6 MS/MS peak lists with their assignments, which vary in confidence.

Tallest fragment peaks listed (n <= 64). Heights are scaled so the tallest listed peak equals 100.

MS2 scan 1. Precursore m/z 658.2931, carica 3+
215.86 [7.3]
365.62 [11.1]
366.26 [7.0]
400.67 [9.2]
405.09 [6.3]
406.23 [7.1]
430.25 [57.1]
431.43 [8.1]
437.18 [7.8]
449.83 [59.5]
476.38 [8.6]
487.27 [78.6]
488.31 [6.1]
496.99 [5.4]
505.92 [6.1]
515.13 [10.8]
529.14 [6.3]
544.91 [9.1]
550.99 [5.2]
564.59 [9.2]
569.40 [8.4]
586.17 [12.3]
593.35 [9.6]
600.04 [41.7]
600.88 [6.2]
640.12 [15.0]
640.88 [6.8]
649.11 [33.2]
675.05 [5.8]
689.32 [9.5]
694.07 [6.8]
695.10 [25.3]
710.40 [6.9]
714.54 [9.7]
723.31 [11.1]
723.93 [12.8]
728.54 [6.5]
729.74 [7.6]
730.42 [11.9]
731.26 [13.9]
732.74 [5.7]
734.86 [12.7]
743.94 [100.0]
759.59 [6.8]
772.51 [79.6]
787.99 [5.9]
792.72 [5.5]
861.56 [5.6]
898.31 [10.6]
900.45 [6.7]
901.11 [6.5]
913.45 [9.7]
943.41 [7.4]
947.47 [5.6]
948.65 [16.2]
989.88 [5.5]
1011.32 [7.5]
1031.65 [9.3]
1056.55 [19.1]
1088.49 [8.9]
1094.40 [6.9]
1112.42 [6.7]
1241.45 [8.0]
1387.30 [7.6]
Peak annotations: 430.25 y4, 215.86 y4(2+), 487.27 y5, 586.17 y6, 714.54 y8, 861.56 y9, 710.40 y15(2+), 943.41 y19(2+), 1011.32 b10, 1112.42 b11, 743.94 b15(2+), 772.51 b16(2+), 569.40 y6-17, 550.99 y12-18(2+), 913.45 b10-98, 1094.40 b11-18, 1241.45 b12-18, 695.10 b15-98(2+), 734.86 b15-18(2+), 723.31 b16-98(2+), 431.43 y4 M+1, 488.31 y5 M+1
Candidate peptides:
1. SLGS[Phospho]EDEGGVTFGAVGPTGR - about even, 60%
2. S[Phospho]LGSEDEGGVTFGAVGPTGR - less likely, 30%
Observed mass: 1971.857 Da

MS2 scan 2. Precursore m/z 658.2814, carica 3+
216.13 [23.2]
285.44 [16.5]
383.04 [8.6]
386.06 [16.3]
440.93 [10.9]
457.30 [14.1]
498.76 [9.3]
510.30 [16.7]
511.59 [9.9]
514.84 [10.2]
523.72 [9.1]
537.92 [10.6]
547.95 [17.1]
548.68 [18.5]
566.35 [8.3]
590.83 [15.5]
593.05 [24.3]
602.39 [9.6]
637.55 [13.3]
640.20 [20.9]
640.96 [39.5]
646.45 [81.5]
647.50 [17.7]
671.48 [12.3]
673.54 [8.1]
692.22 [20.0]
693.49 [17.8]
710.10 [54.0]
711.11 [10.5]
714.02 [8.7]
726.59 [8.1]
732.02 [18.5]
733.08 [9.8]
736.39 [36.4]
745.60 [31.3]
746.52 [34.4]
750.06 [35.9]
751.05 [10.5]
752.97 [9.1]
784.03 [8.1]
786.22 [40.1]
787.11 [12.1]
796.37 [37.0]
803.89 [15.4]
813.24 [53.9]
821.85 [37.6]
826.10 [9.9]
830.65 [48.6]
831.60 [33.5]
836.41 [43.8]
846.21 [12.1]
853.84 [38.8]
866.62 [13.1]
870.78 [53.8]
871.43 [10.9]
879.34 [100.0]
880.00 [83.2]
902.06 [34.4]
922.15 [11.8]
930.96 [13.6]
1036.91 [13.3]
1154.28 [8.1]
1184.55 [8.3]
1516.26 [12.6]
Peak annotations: 750.06 y14(2+), 879.34 y17(2+), 216.13 b2, 870.78 b17(2+), 746.52 y8-98, 736.39 y15-98(2+), 830.65 y17-98(2+), 386.06 b4-18, 457.30 b5-18, 692.22 b7-17, 498.76 b10-18(2+), 786.22 b16-98(2+), 821.85 b17-98(2+)
Candidate peptides:
1. SQSTASM[Oxidation]PHADSTAS[Phospho]LASK - less likely, 35%
2. SQSTASM[Oxidation]PHADS[Phospho]TASLASK - less likely, 20%
3. SQSTASM[Oxidation]PHADST[Phospho]ASLASK - less likely, 20%
4. SQSTAS[Phospho]M[Oxidation]PHADSTASLASK - less likely, 5%
Observed mass: 1971.822 Da

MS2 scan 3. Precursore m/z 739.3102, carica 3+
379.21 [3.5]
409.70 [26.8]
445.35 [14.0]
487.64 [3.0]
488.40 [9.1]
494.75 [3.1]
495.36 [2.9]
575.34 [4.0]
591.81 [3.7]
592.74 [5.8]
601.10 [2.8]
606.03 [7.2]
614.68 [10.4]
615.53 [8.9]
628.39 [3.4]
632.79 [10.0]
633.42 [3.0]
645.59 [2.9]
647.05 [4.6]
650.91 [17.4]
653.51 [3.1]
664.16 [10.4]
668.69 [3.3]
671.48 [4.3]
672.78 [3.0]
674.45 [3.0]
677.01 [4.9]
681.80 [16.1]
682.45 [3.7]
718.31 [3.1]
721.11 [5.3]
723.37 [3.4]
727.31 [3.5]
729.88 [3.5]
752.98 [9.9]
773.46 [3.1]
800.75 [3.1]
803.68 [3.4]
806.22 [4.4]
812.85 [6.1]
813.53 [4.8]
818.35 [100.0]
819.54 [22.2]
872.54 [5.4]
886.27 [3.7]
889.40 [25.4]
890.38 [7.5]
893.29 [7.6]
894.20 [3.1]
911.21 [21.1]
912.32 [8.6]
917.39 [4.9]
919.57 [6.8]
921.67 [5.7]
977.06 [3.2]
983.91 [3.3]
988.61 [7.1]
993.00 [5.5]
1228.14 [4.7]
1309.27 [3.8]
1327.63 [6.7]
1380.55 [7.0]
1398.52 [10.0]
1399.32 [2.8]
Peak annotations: 379.21 y3, 818.35 y7, 409.70 y7(2+), 889.40 y8, 445.35 y8(2+), 988.61 y9, 494.75 y9(2+), 653.51 y12(2+), 911.21 b7, 614.68 b10(2+), 1327.63 b11, 664.16 b11(2+), 1398.52 b12, 812.85 b14(2+), 919.57 b16(2+), 993.00 b17(2+), 723.37 y14-98(2+), 893.29 b7-18, 1380.55 b12-18, 650.91 b12-98(2+), 819.54 y7 M+1, 890.38 y8 M+1, 894.20 b7-18 M+1, 912.32 b7 M+1
Candidate peptides:
1. TYTFC[Carbamidomethyl]GT[Phospho]PGYVAPENVM[Oxidation]GR - more likely than not, 75%
2. TYT[Phospho]FC[Carbamidomethyl]GTPGYVAPENVM[Oxidation]GR - less likely, 10%
3. TY[Phospho]TFC[Carbamidomethyl]GTPGYVAPENVM[Oxidation]GR - less likely, 5%
Observed mass: 2214.909 Da

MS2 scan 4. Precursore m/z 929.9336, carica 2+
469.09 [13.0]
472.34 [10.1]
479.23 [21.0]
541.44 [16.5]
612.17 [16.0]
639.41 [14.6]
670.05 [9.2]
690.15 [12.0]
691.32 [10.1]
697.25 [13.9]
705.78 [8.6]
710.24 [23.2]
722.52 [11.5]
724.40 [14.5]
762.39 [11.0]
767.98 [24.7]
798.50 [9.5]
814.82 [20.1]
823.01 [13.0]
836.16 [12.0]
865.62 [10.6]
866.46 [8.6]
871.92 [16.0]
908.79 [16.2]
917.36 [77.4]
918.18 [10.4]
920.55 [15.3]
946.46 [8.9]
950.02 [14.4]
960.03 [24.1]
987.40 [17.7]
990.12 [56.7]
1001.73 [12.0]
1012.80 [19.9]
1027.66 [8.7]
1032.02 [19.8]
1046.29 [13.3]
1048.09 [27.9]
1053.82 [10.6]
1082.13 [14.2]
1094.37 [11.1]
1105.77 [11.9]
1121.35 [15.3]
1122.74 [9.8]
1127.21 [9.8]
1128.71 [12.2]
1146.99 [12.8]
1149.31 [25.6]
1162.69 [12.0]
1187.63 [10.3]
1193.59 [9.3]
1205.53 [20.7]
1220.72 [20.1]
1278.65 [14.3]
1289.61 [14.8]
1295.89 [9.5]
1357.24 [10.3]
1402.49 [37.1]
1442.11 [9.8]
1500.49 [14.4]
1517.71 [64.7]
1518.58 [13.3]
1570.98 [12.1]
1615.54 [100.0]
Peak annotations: 472.34 y4, 639.41 y5, 710.24 y6, 697.25 b8, 798.50 b9, 1149.31 b12, 1220.72 b13, 1500.49 b15, 1615.54 b16, 612.17 y6-98, 1289.61 b14-98, 1402.49 b15-98, 1517.71 b16-98, 1518.58 b16-98 M+1
Candidate peptides:
1. AVAAAEAITS[Phospho]ALAS[Phospho]LDPK - more likely than not, 75%
2. AVAAAEAIT[Phospho]SALAS[Phospho]LDPK - less likely, 20%
Observed mass: 1857.853 Da

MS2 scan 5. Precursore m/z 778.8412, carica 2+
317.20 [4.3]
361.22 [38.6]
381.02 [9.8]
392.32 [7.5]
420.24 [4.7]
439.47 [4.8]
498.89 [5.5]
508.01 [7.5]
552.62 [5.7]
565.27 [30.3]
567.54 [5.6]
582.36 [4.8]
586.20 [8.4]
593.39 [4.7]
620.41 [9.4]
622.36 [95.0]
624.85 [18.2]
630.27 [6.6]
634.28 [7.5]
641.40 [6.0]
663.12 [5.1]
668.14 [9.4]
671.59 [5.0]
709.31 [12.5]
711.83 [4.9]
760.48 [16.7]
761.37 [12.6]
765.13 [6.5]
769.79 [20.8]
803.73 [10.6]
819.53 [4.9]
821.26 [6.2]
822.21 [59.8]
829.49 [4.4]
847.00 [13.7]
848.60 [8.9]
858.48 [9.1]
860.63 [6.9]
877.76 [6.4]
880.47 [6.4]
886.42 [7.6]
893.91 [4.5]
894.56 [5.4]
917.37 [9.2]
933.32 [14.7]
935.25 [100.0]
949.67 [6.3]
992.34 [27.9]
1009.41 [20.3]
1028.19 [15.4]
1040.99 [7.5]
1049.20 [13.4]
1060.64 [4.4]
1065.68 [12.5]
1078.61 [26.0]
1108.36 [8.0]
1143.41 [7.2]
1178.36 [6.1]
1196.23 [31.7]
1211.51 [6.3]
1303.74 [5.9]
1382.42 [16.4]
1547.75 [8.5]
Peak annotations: 361.22 y2, 565.27 y4, 622.36 y5, 848.60 y7, 1078.61 y9, 709.31 b6, 822.21 b7, 935.25 b8, 992.34 b9, 1049.20 b10, 1196.23 b11, 1382.42 b12, 1060.64 y9-18, 381.02 b4-98, 917.37 b8-18, 894.56 b9-98, 1178.36 b11-18, 769.79 parent-18(2+)
Candidate peptides:
1. [Gln->pyro-Glu]-QTS[Phospho]VDDLLGGFWR - about even, 55%
2. [Gln->pyro-Glu]-QT[Phospho]SVDDLLGGFWR - about even, 45%
Observed mass: 1555.668 Da

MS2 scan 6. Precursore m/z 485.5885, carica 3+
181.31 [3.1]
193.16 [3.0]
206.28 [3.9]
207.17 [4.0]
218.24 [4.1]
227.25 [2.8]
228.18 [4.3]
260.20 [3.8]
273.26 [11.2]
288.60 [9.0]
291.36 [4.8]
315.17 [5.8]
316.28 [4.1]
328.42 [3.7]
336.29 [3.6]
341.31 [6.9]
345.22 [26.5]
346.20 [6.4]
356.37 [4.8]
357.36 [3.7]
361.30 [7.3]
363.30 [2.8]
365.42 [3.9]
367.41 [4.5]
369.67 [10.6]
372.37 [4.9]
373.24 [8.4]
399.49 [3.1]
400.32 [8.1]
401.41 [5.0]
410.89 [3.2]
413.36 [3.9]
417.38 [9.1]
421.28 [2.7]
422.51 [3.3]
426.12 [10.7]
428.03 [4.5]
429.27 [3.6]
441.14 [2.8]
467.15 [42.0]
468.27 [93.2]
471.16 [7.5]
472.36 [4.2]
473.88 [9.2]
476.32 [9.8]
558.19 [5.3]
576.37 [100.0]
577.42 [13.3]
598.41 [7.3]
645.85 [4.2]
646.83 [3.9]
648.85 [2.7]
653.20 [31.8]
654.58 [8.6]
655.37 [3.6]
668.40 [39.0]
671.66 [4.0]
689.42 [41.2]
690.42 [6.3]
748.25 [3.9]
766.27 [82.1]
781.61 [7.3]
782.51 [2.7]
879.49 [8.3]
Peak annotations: 260.20 y2, 361.30 y3, 576.37 y5, 288.60 y5(2+), 689.42 y6, 345.22 y6(2+), 648.85 y11(2+), 653.20 b6, 766.27 b7, 879.49 b8, 228.18 b3-98, 668.40 b7-98, 577.42 y5 M+1, 690.42 y6 M+1
Candidate peptides:
1. SAS[Phospho]LVDIISQTLK - more likely than not, 75%
2. S[Phospho]ASLVDIISQTLK - less likely, 25%
Observed mass: 1453.744 Da

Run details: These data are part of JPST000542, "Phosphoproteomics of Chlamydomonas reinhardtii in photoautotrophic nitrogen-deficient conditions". Digested with trypsin. The spectra were recorded on LTQ Orbitrap. Fragment m/z values are accurate only to about 0.5.